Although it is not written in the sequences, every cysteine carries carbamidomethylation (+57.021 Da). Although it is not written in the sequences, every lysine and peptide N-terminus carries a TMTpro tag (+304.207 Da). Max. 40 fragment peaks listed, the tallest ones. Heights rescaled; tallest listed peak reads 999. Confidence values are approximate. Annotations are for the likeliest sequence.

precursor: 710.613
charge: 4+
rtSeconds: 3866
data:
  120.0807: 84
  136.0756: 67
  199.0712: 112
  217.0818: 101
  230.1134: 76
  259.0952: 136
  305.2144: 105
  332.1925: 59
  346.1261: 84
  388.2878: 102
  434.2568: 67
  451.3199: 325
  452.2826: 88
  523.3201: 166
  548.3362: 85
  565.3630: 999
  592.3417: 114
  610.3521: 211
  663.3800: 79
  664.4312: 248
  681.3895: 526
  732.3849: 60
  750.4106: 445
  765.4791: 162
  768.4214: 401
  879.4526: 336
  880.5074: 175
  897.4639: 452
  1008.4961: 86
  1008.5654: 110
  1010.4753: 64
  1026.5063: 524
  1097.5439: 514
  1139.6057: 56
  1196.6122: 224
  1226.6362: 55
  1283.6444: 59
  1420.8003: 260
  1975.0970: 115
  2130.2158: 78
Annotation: {"y1+": 451.3199, "y2+": 565.3630, "y3+": 664.4312, "y4+": 765.4791, "y5+": 880.5074, "y6+": 1008.5654, "y7+": 1139.6057, "y8+": 1226.6362, "b1+": 452.2826, "b2+": 523.3201, "b3+": 610.3521, "b4+": 681.3895, "b5+": 768.4214, "b6+": 897.4639, "b7+": 1026.5063, "b8+": 1097.5439, "b9+": 1196.6122, "b10+": 1283.6444, "y2-NH3+": 548.3362, "b3-H2O+": 592.3417, "b4-H2O+": 663.3800, "b5-H2O+": 750.4106, "b6-H2O+": 879.4526, "b7-H2O+": 1008.4961, "int(SE-H2O)": 199.0712, "int(SE)": 217.0818, "int(TQ)": 230.1134, "int(SEE)": 346.1261, "imm F": 120.0807, "whole tag": 305.2144}
Top hit: FASASEEAVSTQTSMQDTVNK
Match confidence: 0.99
PTMs: only the fixed ones | Explained intensity: 87% | Bond coverage: 18 of 20 | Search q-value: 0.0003 | Observed mass: 2838.423 Da | Residues the ladder does not order: T11-T13

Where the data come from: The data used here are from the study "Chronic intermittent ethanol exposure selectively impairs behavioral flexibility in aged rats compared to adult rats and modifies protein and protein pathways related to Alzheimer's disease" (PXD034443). Taxonomy: Rattus norvegicus. Recorded for this sample: material: hippocampus; time: young adult (8 weeks old at start); tmt mix: ethanol gavage and water gavage rats; fraction: 21. The proteins underwent trypsin digestion. The instrument was Q Exactive HF.